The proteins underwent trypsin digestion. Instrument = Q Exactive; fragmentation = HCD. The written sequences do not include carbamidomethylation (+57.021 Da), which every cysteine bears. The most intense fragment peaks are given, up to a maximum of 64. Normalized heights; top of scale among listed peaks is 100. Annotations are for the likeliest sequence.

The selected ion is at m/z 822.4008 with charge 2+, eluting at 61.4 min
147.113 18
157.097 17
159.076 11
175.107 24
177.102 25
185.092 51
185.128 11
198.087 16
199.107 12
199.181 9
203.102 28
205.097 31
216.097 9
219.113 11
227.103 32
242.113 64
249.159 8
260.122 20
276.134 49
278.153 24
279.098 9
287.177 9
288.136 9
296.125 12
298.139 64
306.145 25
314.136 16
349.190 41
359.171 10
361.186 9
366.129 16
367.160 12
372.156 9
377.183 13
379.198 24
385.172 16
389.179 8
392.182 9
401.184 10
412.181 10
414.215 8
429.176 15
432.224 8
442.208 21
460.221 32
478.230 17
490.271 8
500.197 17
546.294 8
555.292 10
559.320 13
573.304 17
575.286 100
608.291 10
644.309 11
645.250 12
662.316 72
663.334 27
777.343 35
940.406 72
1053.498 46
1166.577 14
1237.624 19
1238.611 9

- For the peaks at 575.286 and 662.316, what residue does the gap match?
  Delta = 87.030; match: serine (S) (residue mass 87.032).

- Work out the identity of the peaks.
  147.113 y1 +K; 278.153 y2 +M; 349.190 y3 +A; 575.286 y5 +PE; 662.316 y6 +S; 777.343 y7 +D; 389.179 y7++; 940.406 y8 +Y; 1053.498 y9 +I; 1237.624 y11 +AL; 203.102 b2 +TT; 260.122 b3 +G; 478.230 b5 +FA; 1166.577 b11; 644.309 y6-H2O; 185.092 b2-H2O; 242.113 b3-H2O; 460.221 b5-H2O; 573.304 b6-H2O; 175.107 a2; 159.076 int(TG); 177.102 int(GF-CO); 185.128 int(AL); 199.107 int(PE-CO); 205.097 int(GF); 219.113 int(FA); 227.103 int(PE); 276.134 int(GFA); 279.098 int(YD); 288.136 int(TGF-H2O); 296.125 int(SPE-H2O); 298.139 int(PEA); 306.145 int(TGF); 314.136 int(SPE); 366.129 int(YDS); 377.183 int(TGFA); 385.172 int(SPEA); 392.182 int(IYD)

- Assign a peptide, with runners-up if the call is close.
  TTGFALIYDSPEAMK
Confidence in the match: confident, 99%

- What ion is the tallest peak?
  Peak m/z 575.286 -> y5: the last 5 residues (PEAMK), charge 1+.